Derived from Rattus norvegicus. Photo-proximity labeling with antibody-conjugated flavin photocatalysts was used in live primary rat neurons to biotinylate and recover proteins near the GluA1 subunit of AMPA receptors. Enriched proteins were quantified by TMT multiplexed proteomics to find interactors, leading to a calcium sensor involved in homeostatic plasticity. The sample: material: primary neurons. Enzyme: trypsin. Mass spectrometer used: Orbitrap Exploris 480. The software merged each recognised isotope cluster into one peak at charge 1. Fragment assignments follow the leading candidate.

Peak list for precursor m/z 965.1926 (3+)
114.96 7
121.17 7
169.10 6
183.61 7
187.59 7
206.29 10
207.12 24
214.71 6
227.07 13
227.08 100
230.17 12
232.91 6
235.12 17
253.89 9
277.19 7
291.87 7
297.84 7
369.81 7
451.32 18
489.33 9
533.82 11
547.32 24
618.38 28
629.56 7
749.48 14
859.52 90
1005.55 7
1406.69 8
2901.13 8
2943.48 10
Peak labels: y1 (451.32), b2 (489.33), b7++ (547.32), b3 (618.38), y4 (749.48), b5 (859.52)
Shortlist:
1. [TMTpro]-AIELQPHFPDAYC[Carbamidomethyl]NLANALK[TMTpro] 0.90
Mods: a TMTpro tag on the N-terminus, carbamidomethylation on C13 and a TMTpro tag on K20
Calculated monoisotopic mass: 2892.5453 Da
Mass error: +3.7 ppm
Bonds covered: 6 of 19
Species: Rattus norvegicus
Measured neutral mass: 2892.556 Da